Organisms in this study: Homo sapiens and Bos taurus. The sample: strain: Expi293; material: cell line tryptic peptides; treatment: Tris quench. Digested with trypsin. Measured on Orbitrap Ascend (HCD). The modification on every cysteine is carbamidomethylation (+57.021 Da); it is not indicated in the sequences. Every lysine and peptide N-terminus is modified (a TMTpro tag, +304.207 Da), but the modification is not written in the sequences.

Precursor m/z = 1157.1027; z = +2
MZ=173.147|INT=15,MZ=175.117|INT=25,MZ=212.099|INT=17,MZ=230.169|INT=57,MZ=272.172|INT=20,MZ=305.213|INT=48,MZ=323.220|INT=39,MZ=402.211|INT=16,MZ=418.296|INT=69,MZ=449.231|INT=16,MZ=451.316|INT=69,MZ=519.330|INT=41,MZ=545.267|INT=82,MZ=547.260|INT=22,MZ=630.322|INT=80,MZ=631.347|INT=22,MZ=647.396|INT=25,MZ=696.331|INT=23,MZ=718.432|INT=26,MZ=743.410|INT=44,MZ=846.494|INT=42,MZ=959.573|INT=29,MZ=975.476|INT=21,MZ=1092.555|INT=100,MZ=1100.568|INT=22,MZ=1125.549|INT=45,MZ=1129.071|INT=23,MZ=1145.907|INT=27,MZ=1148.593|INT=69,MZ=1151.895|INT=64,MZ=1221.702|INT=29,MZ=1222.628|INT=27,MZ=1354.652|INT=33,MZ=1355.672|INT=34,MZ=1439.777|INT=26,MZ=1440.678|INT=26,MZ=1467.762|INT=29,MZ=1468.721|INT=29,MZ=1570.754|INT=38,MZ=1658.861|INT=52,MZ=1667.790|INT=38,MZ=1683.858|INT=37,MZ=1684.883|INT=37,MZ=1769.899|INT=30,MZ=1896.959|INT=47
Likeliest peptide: LTQAQIFDYGEIPNFPR [99%]
Modified residues: only the fixed ones
Elemental formula: C101[13C]7H162N24[15N]2O30
Monoisotopic mass: 2312.2126 Da
Error: -9.4 ppm
Intensity explained: 41%
Taxon: Homo sapiens
Neutral mass: 2312.191 Da
Order not shown by the fragments: T2-Q3, F7-D8, Y9-E11, P13-F15
Peak annotations:
175.117,y1
272.172,y2
630.322,y5
743.410,y6
1092.555,y9
1354.652,y11
418.296,b1
647.396,b3
718.432,b4
846.494,b5
959.573,b6
1221.702,b8
1683.858,b12
402.211,y3-NH3
1148.593,parent-NH3^2+
305.213,whole tag